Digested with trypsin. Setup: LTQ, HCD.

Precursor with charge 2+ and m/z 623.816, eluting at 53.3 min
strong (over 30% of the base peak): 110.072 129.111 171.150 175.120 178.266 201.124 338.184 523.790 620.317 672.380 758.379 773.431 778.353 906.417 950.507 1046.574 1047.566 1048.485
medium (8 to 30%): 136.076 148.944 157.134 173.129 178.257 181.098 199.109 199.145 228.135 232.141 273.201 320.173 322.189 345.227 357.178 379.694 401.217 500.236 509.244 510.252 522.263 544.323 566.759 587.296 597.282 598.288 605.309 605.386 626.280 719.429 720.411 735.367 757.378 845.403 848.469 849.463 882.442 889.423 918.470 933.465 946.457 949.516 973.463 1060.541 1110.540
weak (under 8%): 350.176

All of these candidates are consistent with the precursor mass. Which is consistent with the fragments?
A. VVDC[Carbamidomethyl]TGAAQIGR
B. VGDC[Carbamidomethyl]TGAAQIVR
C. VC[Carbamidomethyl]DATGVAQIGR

Candidate A, VVDC[Carbamidomethyl]TGAAQIGR. Compare the matched b and y ions: 9 for A, 1 for B and 4 for C.

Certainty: 99%
Assignments:
- a2, 171.150
- y1, 175.120
- b2, 199.145
- y2, 232.141
- y3, 345.227
- y5, 544.323
- y7, 672.380
- y8, 773.431
- y9, 933.465
- y10, 1048.485